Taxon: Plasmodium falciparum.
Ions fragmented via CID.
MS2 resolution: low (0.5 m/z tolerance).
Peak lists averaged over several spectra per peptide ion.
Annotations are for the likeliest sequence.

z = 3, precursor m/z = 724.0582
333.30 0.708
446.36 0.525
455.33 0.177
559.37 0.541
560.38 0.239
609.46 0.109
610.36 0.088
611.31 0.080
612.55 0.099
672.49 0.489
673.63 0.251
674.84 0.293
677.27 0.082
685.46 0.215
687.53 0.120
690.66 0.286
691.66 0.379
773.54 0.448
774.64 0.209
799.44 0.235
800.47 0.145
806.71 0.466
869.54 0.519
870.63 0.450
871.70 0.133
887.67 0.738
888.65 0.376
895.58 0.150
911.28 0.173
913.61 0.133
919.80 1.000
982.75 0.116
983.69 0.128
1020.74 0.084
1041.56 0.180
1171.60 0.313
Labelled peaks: 333.30 (y3), 446.36 (y4), 559.37 (y5), 672.49 (y6), 773.54 (y7), 887.67 (y8), 455.33 (b4), 799.44 (b7), 1041.56 (b9), 806.71 (b14²⁺), 919.80 (b16²⁺), 983.69 (y9-NH3), 690.66 (b12-H2O²⁺), 560.38 (y5 iso1), 673.63 (y6 iso1), 774.64 (y7 iso1), 800.47 (b7 iso1), 888.65 (y8 iso1)
Peptide call: INNLNDDLEELNTLLLSVK
Probability: 0.99
Modifications: none
Elemental formula: C94H160N24O34
Calculated mass: 2169.1529 Da
Intensity explained: 67%